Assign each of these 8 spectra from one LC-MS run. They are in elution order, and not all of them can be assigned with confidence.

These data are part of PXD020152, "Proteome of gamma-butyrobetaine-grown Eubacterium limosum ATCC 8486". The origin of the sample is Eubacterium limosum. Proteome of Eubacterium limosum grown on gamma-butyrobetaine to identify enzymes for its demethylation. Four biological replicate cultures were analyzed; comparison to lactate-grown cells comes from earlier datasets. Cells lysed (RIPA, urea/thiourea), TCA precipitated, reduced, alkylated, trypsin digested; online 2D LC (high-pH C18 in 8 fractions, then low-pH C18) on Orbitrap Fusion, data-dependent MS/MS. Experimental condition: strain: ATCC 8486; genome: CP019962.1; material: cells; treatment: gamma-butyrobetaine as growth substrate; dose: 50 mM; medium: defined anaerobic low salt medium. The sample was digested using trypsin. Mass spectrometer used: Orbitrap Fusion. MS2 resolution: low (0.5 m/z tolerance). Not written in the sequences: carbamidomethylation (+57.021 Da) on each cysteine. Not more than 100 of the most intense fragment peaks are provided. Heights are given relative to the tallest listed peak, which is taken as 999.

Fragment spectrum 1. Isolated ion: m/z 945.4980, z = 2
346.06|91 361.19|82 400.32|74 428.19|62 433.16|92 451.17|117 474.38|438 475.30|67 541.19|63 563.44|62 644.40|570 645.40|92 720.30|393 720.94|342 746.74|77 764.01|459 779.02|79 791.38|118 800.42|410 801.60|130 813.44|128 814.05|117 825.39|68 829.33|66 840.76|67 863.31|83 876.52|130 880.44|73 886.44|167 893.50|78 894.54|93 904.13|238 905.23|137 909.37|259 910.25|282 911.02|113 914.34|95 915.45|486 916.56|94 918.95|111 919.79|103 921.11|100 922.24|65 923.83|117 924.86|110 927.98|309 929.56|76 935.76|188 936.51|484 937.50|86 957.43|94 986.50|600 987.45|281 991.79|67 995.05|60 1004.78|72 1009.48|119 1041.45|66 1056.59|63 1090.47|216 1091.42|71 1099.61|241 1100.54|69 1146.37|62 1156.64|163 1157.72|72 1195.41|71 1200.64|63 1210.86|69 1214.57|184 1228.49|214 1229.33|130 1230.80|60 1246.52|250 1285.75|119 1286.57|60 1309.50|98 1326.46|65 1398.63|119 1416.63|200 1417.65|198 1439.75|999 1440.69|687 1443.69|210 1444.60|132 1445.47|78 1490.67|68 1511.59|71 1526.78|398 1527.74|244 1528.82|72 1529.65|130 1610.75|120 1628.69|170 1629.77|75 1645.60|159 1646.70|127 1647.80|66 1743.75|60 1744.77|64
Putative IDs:
1) YTVSPQDIAN[Deamidated]GVGILVDK, very strong
Interpreted peaks:
1439.75  y_14
1440.69  y_14 13C
986.50  y_10
644.40  y_6
915.45  y_9
936.51  precursor-H2O^2
764.01  y_15^2
474.38  y_4
800.42  y_8
1526.78  y_15
720.30  y_14^2
987.45  y_10 13C
1246.52  b_12
1527.74  y_15 13C
1099.61  y_11
1090.47  b_10
1228.49  b_12-H2O
1416.63  b_14
1417.65  b_14 13C
1214.57  y_12
1628.69  b_16
886.44  b_8-H2O
801.60  y_8 13C
1229.33  b_12-H2O 13C
1529.65  b_15
813.44  y_16^2
1610.75  b_16-H2O
1398.63  b_14-H2O
791.38  b_7
451.17  b_4
957.43  b_9-H2O
916.56  y_9 13C
645.40  y_6 13C
433.16  b_4-H2O
346.06  b_3-H2O
361.19  y_3
1629.77  b_16 13C
1511.59  b_15-H2O
1091.42  b_10 13C
1100.54  y_11 13C
475.30  y_4 13C
1744.77  b_17 13C
1743.75  b_17

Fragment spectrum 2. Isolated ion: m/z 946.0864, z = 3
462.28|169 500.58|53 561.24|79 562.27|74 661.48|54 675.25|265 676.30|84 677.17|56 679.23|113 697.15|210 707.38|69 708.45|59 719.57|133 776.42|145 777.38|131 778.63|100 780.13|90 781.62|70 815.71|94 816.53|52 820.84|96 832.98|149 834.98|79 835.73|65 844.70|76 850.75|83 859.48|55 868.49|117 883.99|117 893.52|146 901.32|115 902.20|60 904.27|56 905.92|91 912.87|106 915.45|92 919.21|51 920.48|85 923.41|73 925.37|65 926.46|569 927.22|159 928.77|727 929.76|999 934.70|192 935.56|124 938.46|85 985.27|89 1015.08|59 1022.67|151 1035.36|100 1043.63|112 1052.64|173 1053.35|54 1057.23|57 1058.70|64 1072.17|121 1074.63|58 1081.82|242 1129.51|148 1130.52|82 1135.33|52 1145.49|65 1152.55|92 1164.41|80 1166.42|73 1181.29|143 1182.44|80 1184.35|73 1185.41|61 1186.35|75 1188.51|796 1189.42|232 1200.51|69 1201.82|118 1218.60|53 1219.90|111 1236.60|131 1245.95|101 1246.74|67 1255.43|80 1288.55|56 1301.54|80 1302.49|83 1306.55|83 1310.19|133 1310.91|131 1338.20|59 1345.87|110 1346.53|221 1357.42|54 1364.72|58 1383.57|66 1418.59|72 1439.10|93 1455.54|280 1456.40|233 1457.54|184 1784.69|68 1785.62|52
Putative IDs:
1) MESAN[Deamidated]YSDDGIATVSLEEFTNVDEAK, moderate
Interpreted peaks:
1188.51  b_22^2
1455.54  b_14
675.25  y_6
1081.82  b_20^2
1456.40  b_14 13C
697.15  b_6
1052.64  y_9
462.28  y_4 or y_8^2
1129.51  b_21-H2O^2
776.42  y_7
1181.29  y_10
1310.19  b_24^2
679.23  b_6-H2O or b_13^2
1345.87  b_25^2
1245.95  b_23^2
1035.36  y_9-NH3
676.30  y_6 13C
1255.43  b_12
1182.44  y_10 13C
1164.41  y_10-NH3
561.24  y_5
923.41  y_8
1184.35  b_11
1166.42  b_11-H2O
1200.51  y_22-H2O^2
1784.69  b_17
1185.41  b_11 13C
1288.55  y_24^2
1053.35  b_10-H2O
1785.62  b_17 13C

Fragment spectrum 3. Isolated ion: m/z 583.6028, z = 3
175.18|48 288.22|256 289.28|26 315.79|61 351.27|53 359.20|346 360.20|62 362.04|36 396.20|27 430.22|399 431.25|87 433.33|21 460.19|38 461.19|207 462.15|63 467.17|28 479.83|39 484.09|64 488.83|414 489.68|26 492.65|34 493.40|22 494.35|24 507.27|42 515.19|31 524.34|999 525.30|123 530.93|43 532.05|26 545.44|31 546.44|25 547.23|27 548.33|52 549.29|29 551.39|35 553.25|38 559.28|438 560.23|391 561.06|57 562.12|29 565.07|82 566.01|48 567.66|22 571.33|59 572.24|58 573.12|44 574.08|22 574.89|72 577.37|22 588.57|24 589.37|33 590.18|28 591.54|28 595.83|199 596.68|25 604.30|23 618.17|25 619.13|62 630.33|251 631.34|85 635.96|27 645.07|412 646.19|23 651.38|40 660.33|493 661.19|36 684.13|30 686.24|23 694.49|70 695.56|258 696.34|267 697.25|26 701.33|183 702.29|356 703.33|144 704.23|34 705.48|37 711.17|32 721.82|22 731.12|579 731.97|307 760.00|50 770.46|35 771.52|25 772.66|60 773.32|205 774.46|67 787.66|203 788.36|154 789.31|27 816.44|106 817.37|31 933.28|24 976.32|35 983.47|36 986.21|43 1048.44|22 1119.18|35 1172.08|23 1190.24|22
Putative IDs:
1) DN[Deamidated]MVQIACDAAEAAIR, strong
Interpreted peaks:
524.34  y_10^2
731.12  b_14^2
660.33  b_12^2
559.28  y_5
488.83  y_9^2
645.07  y_12^2
430.22  y_4
702.29  b_6
359.20  y_3
695.56  b_13^2
288.22  y_2
630.33  y_6
461.19  b_4
773.32  b_7
787.66  b_15^2
595.83  b_11^2
701.33  y_7
703.33  b_6 13C
816.44  y_8
431.25  y_4 13C
631.34  y_6 13C
774.46  b_7 13C
462.15  b_4 13C
360.20  y_3 13C
175.18  y_1
362.04  b_3
933.28  b_8
1048.44  b_9

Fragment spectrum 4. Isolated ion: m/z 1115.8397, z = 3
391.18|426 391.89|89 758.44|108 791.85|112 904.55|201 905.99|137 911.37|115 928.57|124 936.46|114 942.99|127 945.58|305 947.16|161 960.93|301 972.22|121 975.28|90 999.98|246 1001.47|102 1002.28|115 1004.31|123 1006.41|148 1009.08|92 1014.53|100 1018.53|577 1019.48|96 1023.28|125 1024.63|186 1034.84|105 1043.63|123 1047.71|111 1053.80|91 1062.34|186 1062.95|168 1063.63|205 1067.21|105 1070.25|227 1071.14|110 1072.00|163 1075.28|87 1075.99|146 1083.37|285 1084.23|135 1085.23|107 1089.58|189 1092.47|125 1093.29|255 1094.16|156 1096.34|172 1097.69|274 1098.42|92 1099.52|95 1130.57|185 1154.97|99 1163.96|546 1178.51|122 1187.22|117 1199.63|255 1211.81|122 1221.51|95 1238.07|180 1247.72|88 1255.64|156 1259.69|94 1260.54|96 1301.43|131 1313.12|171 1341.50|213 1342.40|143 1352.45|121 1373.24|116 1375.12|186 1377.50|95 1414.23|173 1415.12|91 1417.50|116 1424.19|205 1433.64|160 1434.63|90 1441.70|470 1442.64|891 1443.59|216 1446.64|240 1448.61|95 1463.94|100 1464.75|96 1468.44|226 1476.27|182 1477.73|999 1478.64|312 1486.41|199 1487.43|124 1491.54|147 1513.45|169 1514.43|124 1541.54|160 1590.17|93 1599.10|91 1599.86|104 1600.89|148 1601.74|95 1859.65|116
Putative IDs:
1) TEETEEDLACYCENLN[Deamidated]LELLNEQAAPFK selected as M+1, weak
2) TEETEEDLACYCEN[Deamidated]LNLELLNEQAAPFK selected as M+1, weak
Interpreted peaks (top candidate):
1477.73  b_25^2
1018.53  b_9
1163.96  y_19^2
1441.70  b_24^2
391.18  y_3
1199.63  y_20^2
1341.50  b_11
904.55  y_8
1130.57  y_10
1600.89  y_14
1342.40  b_11 13C
1043.63  b_17^2
1178.51  b_10
1599.86  b_27^2
1019.48  b_9 13C
1601.74  y_14 13C
1259.69  y_11

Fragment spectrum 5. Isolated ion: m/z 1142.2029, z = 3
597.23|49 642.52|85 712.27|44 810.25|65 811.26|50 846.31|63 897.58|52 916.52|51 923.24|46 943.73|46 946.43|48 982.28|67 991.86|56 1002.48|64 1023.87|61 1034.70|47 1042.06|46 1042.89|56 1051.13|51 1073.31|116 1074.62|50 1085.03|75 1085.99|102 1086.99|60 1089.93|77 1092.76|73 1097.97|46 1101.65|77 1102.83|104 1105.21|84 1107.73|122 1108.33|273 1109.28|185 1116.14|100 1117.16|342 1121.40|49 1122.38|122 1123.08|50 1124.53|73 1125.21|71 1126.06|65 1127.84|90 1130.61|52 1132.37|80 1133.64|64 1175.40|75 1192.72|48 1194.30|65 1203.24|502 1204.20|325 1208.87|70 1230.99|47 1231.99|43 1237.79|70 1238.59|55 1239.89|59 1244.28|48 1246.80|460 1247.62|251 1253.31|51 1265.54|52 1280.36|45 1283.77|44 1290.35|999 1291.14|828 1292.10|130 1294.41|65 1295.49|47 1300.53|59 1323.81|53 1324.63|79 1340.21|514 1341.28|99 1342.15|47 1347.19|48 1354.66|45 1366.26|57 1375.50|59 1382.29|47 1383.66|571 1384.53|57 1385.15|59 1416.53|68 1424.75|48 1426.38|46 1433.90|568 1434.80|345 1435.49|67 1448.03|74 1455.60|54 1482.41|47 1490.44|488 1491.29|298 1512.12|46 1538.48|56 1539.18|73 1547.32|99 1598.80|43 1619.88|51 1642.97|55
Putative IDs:
1) GNCILTSVSSPYSLYN[Deamidated]AEIASFTTGDLYDHK, moderate
Interpreted peaks:
1383.66  y_25^2
1433.90  y_26^2
1340.21  y_24^2
1203.24  y_21^2
1490.44  y_27^2
1246.80  y_22^2
1073.31  y_19^2
1547.32  y_28^2
642.52  y_11^2
1354.66  y_12

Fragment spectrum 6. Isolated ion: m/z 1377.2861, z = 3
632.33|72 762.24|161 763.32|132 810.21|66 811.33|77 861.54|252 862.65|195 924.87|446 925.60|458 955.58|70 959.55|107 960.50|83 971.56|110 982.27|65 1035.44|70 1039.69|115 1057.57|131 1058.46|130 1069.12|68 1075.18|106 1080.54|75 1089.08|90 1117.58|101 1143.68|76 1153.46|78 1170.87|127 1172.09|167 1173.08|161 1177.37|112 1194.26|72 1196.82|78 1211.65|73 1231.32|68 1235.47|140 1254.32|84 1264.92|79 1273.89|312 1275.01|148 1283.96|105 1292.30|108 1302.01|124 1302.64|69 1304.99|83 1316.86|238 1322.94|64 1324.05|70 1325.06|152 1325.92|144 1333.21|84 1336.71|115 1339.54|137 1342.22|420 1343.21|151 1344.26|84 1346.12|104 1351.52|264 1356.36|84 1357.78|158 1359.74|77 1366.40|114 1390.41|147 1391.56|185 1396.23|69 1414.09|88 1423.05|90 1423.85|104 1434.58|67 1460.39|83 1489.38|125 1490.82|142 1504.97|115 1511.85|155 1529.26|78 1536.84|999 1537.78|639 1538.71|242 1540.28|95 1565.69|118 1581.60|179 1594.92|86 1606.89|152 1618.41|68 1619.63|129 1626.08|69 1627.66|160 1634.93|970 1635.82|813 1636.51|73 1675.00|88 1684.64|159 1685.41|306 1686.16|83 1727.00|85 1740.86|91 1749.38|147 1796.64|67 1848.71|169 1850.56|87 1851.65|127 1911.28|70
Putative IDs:
1) VEAYVAEVPVPEYMESCVDIPTFLGYCEACPNYEK selected as M+1, strong
Interpreted peaks:
1536.84  y_25^2
1634.93  y_27^2
924.87  y_15^2
1342.22  y_22^2
861.54  b_8
1848.71  y_15
762.24  b_7
1684.64  y_28^2
1390.41  y_11
1057.57  b_10
1423.85  y_23^2
1333.21  y_22-H2O^2 or y_10
1153.46  y_9-NH3
632.33  y_5-H2O
810.21  y_6

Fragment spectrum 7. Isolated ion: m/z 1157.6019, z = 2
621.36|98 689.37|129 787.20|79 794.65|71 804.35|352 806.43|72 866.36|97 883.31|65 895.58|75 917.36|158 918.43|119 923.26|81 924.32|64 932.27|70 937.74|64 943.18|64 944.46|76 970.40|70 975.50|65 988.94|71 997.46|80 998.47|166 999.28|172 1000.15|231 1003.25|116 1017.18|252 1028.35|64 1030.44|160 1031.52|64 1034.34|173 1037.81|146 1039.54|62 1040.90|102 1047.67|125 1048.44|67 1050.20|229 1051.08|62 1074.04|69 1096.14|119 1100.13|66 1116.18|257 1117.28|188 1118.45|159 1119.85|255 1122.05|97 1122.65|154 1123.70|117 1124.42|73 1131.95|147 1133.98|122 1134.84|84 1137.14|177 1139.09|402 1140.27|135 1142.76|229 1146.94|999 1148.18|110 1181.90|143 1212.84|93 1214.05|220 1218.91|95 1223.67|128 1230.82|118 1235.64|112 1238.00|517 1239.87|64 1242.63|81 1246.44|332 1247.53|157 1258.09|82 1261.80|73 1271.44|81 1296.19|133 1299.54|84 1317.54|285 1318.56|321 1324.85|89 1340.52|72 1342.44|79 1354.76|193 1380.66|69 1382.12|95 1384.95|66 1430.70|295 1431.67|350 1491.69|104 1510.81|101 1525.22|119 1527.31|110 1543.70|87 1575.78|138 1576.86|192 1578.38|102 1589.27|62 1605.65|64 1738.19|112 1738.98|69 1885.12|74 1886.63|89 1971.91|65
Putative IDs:
1) ITTPEDLIIAESLIDLFSGEH selected as M+1, very strong
Interpreted peaks:
804.35  y_7
1246.44  y_11
1430.70  y_13
1317.54  y_12
1050.20  y_19^2
1030.44  y_9
917.36  y_8
1247.53  y_11 13C
689.37  y_6
918.43  y_8 13C
1491.69  b_14-H2O
1543.70  y_14
1299.54  y_12-H2O
1885.12  b_17
883.31  b_8
1971.91  b_18
1031.52  y_9 13C
1039.54  a_10

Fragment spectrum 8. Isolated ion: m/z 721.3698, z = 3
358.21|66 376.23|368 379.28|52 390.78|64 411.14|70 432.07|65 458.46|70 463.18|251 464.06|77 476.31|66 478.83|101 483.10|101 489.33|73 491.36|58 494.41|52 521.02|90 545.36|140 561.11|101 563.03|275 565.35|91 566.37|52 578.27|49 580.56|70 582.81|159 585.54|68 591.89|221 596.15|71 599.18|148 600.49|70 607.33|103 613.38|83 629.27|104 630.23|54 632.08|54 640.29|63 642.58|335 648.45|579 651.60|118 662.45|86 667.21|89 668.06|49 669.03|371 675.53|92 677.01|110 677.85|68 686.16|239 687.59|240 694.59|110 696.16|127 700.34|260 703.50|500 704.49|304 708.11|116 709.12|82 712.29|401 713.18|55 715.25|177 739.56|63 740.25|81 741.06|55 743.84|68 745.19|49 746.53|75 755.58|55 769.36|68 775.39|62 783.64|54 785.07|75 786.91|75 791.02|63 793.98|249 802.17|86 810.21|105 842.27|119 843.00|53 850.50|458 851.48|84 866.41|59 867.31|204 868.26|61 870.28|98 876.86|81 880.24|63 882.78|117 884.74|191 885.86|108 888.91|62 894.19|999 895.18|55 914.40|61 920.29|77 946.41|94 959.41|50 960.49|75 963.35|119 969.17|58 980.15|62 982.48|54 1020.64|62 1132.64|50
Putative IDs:
1) HISGAGGQLDFVLGAYLSN[Deamidated]GGK, weak
Interpreted peaks:
894.19  b_18^2
648.45  b_13^2
703.50  b_15-H2O^2
850.50  b_17^2
712.29  b_15^2
376.23  y_4
463.18  y_5
793.98  b_16^2
591.89  b_12^2
867.31  y_9
582.81  b_12-H2O^2
963.35  y_10-NH3
677.01  b_14^2
810.21  y_8
464.06  y_5 13C
868.26  y_9 13C